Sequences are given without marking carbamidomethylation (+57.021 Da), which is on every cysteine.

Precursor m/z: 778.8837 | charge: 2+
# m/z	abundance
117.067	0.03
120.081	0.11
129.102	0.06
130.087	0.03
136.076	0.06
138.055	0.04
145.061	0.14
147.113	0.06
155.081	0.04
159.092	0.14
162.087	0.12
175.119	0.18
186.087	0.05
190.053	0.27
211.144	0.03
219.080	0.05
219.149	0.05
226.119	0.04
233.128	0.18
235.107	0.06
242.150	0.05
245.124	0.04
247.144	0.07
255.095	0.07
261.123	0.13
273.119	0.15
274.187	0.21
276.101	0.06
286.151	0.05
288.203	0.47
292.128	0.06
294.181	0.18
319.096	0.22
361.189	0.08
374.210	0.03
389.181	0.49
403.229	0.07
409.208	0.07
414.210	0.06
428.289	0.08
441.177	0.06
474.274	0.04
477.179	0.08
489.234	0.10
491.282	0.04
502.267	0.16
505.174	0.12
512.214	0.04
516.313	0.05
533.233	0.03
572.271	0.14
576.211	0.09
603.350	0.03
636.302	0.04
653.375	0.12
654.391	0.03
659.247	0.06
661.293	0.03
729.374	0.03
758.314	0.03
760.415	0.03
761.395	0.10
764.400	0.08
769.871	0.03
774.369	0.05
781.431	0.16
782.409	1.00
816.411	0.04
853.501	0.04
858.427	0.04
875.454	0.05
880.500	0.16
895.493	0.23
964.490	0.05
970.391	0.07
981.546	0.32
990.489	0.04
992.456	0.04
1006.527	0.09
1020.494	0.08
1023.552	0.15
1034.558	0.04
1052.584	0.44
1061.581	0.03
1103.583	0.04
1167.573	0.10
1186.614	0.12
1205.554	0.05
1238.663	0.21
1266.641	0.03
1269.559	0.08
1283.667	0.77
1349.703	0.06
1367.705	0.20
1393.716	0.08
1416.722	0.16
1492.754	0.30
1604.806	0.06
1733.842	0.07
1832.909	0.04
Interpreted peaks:
ion	m/z
imm. W	159.092
y1	175.119
b1	190.053
b2-CH4SO	255.095
y2	288.203
b2	319.096
y3	403.229
b3-CH4SO	441.177
a3	477.179
y8 2+	491.282
b3	505.174
b4-CH4SO	512.214
y4	516.313
b4	576.211
y5	653.375
b5-H2O	659.247
b6-H2O	758.314
y6-NH3	764.400
p-H2O 2+	769.871
y6	781.431
y7	880.500
y8	981.546
y9	1052.584
b10-CH4SO	1205.554
y10	1238.663
b10	1269.559
y11-H2O	1349.703
y11	1367.705
Best hit: (+42.01)-M(+15.99)EWATVQHLDLR
Match confidence: 0.99
Monoisotopic mass: 1555.7453 Da
Matched intensity: 34%
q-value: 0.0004
Precursor neutral mass: 1555.753 Da
Order not shown by the fragments: none

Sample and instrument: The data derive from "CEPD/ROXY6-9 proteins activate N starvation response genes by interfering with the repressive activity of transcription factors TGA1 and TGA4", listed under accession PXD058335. Derived from Arabidopsis thaliana. The sample: strain: Col-0; material: root; treatment: biotin 150 µM, 1 h; extract: streptavidin pull-down of biotinylated proteins. Peptides were generated by digestion with trypsin. Instrument used: Q Exactive HF. Where isotope peaks gave a fragment's charge, it was converted to its singly charged m/z.